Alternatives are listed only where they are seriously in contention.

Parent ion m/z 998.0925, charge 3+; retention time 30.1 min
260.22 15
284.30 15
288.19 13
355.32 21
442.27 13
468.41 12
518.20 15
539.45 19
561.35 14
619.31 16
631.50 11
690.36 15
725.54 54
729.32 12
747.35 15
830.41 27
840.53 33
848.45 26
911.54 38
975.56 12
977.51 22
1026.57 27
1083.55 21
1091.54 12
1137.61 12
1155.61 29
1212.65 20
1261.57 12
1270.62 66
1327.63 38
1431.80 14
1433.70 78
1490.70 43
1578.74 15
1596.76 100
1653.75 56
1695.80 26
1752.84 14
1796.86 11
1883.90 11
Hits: {"[Carbamidomethyl]-TEDDTQTFNSTVYYDEDADGEAIAHK": "55%", "TE[Carbamidomethyl]DDTQTFNSTVYYDEDADGEAIAHK": "15%"}
The fragments leave the site open.
Observed mass: 2991.256 Da
Matched peaks, taking the likeliest candidate:
260.22 15 a2
284.30 15 y2
288.19 13 b2
355.32 21 y3
442.27 13 unassigned
468.41 12 y4
518.20 15 b4
539.45 19 y5
561.35 14 unassigned
619.31 16 b5
631.50 11 unassigned
690.36 15 unassigned
725.54 54 y7
729.32 12 b6-H2O
747.35 15 b6
830.41 27 b7-H2O
840.53 33 y8
848.45 26 b7 or y15++
911.54 38 y9
975.56 12 unassigned
977.51 22 b8-H2O
1026.57 27 y10
1083.55 21 unassigned
1091.54 12 b9-H2O
1137.61 12 y11-H2O
1155.61 29 y11
1212.65 20 unassigned
1261.57 12 unassigned
1270.62 66 y12
1327.63 38 unassigned
1431.80 14 unassigned
1433.70 78 y13
1490.70 43 unassigned
1578.74 15 y14-H2O
1596.76 100 y14
1653.75 56 unassigned
1695.80 26 y15
1752.84 14 unassigned
1796.86 11 y16
1883.90 11 y17

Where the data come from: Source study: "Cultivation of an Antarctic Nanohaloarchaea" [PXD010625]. Experimental condition: run type: fraction series; organism: Candidatus Nanohaloarchaeum antarcticus with Halorubrum lacusprofundi (enrichment co-culture); material: cells (whole cell protein extract); extract: SDS-PAGE gel slice, in-gel trypsin digest; fraction: gel slice 52-95 kDa. Digestion was done with trypsin. Instrument for these spectra: Orbitrap Fusion Lumos. Fragment tolerance: 0.5 m/z.